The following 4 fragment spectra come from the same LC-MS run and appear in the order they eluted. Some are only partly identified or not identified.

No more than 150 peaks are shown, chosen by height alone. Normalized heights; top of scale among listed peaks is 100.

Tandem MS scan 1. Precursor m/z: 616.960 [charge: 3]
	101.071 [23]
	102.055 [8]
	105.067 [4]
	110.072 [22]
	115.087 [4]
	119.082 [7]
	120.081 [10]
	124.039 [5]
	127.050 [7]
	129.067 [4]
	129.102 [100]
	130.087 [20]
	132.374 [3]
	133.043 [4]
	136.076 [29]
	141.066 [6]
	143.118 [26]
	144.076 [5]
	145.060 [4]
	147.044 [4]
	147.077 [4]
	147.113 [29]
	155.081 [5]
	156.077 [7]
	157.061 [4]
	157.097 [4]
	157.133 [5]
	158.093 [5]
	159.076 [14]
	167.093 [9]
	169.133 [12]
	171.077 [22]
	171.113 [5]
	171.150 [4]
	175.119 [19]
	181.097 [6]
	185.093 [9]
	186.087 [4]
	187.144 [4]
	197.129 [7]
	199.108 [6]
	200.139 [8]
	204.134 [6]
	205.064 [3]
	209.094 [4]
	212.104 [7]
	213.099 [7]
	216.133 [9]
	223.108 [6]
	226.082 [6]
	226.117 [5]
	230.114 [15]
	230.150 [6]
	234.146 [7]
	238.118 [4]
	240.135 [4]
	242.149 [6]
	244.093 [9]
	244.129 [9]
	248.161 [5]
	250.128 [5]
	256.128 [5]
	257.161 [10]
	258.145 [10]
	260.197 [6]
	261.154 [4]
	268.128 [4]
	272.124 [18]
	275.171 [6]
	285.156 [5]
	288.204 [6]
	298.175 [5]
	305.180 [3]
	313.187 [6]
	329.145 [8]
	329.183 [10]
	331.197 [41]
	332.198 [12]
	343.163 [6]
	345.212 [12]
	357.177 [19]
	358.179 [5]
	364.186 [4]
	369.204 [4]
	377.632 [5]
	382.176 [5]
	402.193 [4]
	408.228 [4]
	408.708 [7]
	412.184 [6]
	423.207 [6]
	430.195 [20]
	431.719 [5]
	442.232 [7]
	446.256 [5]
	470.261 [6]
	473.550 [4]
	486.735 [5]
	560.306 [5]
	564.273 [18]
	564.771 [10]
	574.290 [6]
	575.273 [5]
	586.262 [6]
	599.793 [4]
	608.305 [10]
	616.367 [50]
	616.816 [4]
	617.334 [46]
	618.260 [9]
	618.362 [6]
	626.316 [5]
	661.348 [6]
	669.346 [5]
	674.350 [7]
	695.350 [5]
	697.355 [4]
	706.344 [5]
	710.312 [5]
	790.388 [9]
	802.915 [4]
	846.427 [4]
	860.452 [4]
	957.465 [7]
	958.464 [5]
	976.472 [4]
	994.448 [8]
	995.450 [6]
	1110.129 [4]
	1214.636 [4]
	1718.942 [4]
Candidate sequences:
- (cam)-VDGTPVTQGM(ox)ETTQPSK	moderate, 70%
Observed mass: 1847.858 Da
Annotation: 129.10 = a1; 331.20 = y3; 147.11 = y1; 101.07 = immonium Q; 130.09 = y1-NH3; 430.20 = b4; 272.12 = b2; 332.20 = y3 iso1; 608.31 = b6-H2O; 329.18 = int VTQ; 216.13 = y2-H2O; 790.39 = y7; 244.13 = a2; 329.15 = b3; 102.06 = immonium E; 994.45 = y9; 234.15 = y2; 442.23 = y4-NH3; 661.35 = y6; 412.18 = b4-H2O; 313.19 = y3-H2O; 995.45 = y9 iso1; 298.18 = int TPV; 256.13 = int GTP; 560.31 = y5; 626.32 = b6; 157.10 = b1; 238.12 = int GTP-H2O

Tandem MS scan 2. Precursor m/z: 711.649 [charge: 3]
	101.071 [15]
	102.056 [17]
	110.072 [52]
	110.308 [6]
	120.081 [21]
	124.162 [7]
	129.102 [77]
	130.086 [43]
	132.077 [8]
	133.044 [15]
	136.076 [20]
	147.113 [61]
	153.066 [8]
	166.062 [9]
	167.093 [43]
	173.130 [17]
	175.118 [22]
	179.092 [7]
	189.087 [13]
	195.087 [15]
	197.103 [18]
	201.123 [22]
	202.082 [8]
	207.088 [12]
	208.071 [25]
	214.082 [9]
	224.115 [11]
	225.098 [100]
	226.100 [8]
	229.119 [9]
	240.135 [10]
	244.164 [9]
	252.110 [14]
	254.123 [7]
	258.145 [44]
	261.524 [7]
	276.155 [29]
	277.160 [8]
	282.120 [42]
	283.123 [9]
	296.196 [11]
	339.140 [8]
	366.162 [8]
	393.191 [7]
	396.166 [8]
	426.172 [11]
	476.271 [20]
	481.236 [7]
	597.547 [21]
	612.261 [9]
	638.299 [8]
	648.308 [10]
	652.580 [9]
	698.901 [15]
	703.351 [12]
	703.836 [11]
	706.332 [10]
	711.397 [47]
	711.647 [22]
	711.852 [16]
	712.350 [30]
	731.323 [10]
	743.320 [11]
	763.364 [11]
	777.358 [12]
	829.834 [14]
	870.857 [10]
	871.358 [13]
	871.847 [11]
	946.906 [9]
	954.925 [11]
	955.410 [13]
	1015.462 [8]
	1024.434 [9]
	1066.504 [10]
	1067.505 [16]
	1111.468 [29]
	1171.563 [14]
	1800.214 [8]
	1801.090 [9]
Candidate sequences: not identified
Observed mass: 2131.925 Da

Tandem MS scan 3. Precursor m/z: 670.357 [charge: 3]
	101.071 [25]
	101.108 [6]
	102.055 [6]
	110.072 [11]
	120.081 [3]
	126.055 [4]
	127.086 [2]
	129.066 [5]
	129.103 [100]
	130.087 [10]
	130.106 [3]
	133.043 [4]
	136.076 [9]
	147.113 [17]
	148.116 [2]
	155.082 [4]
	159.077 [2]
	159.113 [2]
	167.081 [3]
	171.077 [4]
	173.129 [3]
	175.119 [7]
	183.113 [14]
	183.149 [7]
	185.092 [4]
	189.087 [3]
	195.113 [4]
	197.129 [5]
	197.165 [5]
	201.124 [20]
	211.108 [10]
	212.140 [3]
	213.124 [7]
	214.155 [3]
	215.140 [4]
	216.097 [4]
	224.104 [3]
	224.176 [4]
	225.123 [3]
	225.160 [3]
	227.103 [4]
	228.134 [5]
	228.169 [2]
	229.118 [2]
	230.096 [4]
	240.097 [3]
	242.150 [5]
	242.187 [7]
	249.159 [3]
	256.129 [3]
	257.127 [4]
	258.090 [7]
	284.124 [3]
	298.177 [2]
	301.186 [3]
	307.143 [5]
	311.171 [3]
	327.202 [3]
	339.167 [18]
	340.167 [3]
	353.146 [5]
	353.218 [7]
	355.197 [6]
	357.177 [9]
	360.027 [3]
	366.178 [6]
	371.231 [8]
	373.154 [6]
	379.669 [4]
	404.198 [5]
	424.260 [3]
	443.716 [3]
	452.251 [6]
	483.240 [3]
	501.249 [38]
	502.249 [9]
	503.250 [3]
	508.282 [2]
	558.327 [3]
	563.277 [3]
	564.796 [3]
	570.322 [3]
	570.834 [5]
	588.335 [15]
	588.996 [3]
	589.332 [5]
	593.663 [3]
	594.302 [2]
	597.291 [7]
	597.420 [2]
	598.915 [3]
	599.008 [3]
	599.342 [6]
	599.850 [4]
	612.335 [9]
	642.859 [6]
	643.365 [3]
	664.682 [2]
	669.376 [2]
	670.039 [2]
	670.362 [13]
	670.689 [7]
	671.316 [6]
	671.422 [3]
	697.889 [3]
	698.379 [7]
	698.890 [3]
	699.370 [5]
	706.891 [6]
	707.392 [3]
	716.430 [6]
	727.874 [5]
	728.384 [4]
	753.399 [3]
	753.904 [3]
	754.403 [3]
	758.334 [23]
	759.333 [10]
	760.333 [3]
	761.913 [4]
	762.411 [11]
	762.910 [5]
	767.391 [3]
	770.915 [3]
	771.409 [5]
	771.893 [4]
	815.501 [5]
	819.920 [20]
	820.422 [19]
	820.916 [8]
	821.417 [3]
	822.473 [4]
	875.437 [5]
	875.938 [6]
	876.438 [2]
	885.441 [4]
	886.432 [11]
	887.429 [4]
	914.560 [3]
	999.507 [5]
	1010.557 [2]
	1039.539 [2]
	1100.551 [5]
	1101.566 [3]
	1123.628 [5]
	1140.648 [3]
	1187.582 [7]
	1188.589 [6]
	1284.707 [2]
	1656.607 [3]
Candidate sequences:
- KLEPSGPISTIKPC(cam)PPC(cam)K	moderate, 75%
Observed mass: 2008.049 Da
Annotation: 129.10 = y1-H2O; 501.25 = y4; 758.33 = y6; 819.92 = y15++; 820.42 = y15++ iso1; 339.17 = int PSGP; 147.11 = y1; 886.43 = y7; 130.09 = y1-NH3; 759.33 = y6 iso1; 502.25 = y4 iso1; 612.34 = b6; 371.23 = b3; 242.19 = b2; 353.22 = b3-H2O; 1187.58 = y10; 875.94 = y16-NH3++; 102.06 = immonium E; 452.25 = int PSGPI; 101.11 = a1; 1188.59 = y10 iso1; 355.20 = b7++; 404.20 = y3; 875.44 = y16-H2O++; 1123.63 = b11; 1100.55 = y9; 727.87 = y13++; 699.37 = y12++; 307.14 = y2; 999.51 = y8; 133.04 = immonium C(cam); 822.47 = b8; 224.18 = b2-H2O; 379.67 = y6++; 887.43 = y7 iso1; 340.17 = int PSGP iso1; 760.33 = y6 iso2; 443.72 = y7++; 130.11 = y1-H2O iso1; 503.25 = y4 iso2; 483.24 = y4-H2O; 225.16 = b2-NH3; 298.18 = int PIS; 876.44 = y16-NH3++ iso1; 664.68 = parent-NH3+++; 1010.56 = b10; 594.30 = y10++; 148.12 = y1 iso1

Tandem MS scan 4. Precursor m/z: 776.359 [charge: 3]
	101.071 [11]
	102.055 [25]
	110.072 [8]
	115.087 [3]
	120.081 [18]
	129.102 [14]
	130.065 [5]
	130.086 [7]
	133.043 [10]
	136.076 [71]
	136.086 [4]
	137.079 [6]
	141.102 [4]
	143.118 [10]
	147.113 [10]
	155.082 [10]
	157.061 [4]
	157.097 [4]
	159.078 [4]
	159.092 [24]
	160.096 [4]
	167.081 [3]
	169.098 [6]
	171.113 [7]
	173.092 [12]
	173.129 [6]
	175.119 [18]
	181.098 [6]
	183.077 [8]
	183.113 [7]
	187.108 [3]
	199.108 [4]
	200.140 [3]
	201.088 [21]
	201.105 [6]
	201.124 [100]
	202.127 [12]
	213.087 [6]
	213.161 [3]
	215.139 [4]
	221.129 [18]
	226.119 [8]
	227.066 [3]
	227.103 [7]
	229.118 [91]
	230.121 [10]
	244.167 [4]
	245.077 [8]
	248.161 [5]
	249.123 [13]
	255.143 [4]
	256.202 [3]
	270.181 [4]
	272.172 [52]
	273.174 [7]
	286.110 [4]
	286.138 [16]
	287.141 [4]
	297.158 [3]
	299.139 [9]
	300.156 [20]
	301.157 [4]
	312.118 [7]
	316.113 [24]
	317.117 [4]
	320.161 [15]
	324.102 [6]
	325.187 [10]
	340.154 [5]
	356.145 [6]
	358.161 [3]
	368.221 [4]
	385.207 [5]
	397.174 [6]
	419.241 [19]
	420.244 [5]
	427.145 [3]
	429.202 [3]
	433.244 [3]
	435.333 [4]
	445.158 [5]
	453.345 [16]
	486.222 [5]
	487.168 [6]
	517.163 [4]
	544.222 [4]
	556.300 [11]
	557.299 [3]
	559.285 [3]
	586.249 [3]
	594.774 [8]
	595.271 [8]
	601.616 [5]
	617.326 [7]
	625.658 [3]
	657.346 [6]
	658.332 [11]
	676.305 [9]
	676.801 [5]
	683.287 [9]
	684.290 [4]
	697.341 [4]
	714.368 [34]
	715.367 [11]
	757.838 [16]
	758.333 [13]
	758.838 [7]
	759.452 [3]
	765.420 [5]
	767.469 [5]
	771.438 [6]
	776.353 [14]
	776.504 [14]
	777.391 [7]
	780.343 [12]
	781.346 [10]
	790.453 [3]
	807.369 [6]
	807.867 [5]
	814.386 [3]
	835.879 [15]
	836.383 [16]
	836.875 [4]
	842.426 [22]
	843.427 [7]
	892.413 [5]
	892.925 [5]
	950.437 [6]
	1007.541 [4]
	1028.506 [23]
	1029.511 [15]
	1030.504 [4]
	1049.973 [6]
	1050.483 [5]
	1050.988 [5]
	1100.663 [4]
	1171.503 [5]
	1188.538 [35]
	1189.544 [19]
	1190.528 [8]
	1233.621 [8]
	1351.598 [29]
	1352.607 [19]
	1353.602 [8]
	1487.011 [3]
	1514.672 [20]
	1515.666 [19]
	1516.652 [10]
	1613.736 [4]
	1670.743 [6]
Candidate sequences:
- VEAEDLGVYYCWQGTHFPGR	strong, 95%
Modifications: none
Observed mass: 2326.055 Da
Annotation: 201.12 = a2; 229.12 = b2; 136.08 = immonium Y; 1188.54 = y10; 714.37 = y6; 1351.60 = y11; 102.06 = immonium E; 316.11 = int AED; 159.09 = immonium W; 201.09 = int EA; 1514.67 = y12; 300.16 = b3; 1189.54 = y10 iso1; 1352.61 = y11 iso1; 1515.67 = y12 iso1; 175.12 = y1; 120.08 = immonium F; 836.38 = y14++ iso1; 286.14 = int DLG; 757.84 = y12++; 835.88 = y14++; 320.16 = int GVY; 776.35 = parent+++; 129.10 = int GV-CO; 758.33 = y12++ iso1; 173.09 = int EA-CO; 202.13 = a2 iso1; 101.07 = immonium Q; 715.37 = y6 iso1; 155.08 = int PG; 230.12 = b2 iso1; 143.12 = int LG-CO; 676.31 = y11++; 1353.60 = y11 iso2; 245.08 = int ED; 183.08 = int EA-H2O; 595.27 = y10++ iso1; 594.77 = y10++; 110.07 = immonium H; 758.84 = y12++ iso2; 171.11 = int LG; 137.08 = immonium Y iso1; 1670.74 = y14; 807.37 = y13++; 1049.97 = y18++; 445.16 = int EAED; 1171.50 = y10-NH3; 1050.99 = y18++ iso2; 385.21 = int DLGV; 807.87 = y13++ iso1; 676.80 = y11++ iso1; 1050.48 = y18++ iso1; 892.41 = y15++; 160.10 = immonium W iso1; 159.08 = int GT; 317.12 = int AED iso1; 270.18 = int LGV; 157.10 = int GV; 1613.74 = y13; 697.34 = y6-NH3; 301.16 = b3 iso1; 544.22 = b5; 287.14 = int DLG iso1; 358.16 = int EDL; 227.07 = int ED-H2O; 429.20 = b4; 586.25 = y10-NH3++; 433.24 = int LGVY

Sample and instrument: The protein sample was treated with trypsin for digestion. Fragmentation by HCD; spectra measured on Q Exactive HF.